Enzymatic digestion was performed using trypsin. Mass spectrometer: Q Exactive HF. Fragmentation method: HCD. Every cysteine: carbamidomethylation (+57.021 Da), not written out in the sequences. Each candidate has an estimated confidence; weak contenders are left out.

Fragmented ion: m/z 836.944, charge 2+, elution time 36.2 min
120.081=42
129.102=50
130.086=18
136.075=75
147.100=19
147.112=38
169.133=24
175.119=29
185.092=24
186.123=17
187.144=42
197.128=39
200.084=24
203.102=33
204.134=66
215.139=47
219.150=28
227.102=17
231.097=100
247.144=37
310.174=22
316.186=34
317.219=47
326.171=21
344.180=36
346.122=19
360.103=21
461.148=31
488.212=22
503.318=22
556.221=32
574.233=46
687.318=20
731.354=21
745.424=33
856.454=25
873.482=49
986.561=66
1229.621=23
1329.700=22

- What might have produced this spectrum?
  ITEDDIIQNQSVLGK - 0.99

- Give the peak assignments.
  147.11 is y1, 204.13 is y2, 317.22 is y3, 503.32 is y5, 745.42 is y7, 873.48 is y8, 986.56 is y9, 1329.70 is y12, 215.14 is b2, 344.18 is b3, 574.23 is b5, 687.32 is b6, 129.10 is y1-H2O, 130.09 is y1-NH3, 186.12 is y2-H2O, 856.45 is y8-NH3, 197.13 is b2-H2O, 326.17 is b3-H2O, 556.22 is b5-H2O, 187.14 is a2, 316.19 is a3, 203.10 is int(TE-CO), 231.10 is int(TE), 346.12 is int(TED), 360.10 is int(EDD), 461.15 is int(TEDD)

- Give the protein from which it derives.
  CUB and zona pellucida-like domain-containing protein 1 (Cuzd1, P70412), residues 378 to 392.

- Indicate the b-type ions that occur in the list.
  b2, b3, b5 and b6.